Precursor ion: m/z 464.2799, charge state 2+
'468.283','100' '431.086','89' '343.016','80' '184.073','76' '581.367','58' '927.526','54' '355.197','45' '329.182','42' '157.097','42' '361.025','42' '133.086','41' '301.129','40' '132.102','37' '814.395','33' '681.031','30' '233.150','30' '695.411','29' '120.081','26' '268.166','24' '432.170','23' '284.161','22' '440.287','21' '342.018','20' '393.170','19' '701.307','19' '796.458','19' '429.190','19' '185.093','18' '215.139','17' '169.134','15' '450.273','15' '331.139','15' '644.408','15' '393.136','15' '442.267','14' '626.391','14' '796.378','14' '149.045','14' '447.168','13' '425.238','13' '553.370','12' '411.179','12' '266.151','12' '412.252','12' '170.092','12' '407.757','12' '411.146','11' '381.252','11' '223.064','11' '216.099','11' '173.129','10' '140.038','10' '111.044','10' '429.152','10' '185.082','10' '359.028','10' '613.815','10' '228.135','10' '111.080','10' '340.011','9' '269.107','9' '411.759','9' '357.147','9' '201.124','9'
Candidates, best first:
- SPVALLNTL: confident
Elemental formula: C42H74N10O13; Backbone bonds with an ion: 7 of 8; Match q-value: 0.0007; Protein match: Zinc finger MYM-type protein 2 (ZMYM2, Q9UBW7); Residues: 1211-1219; Organism: Homo sapiens
Fragment ions:
ion	m/z
y1	132.102
a2	157.097
b2	185.093
y2-H2O	215.139
y2	233.150
b3-H2O	266.151
int(PVA)	268.166
b3	284.161
y3-H2O	329.182
b4	355.197
int(PVAL)	381.252
a5	440.287
y4-H2O	442.267
b5-H2O	450.273
b5	468.283
a6	553.370
b6	581.367
y6-H2O	626.391
b7	695.411
b8	796.458

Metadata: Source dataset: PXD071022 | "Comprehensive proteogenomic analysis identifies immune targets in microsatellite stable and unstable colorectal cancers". The sample derives from Homo sapiens. Conditions of this sample: material: primary tumor tissue (colon); clinical group: colorectal adenocarcinoma; extract: HLA class I peptides (W6/32 immunoprecipitation). No digest: the peptides were measured without adding a protease. The peptides were measured on Orbitrap Ascend.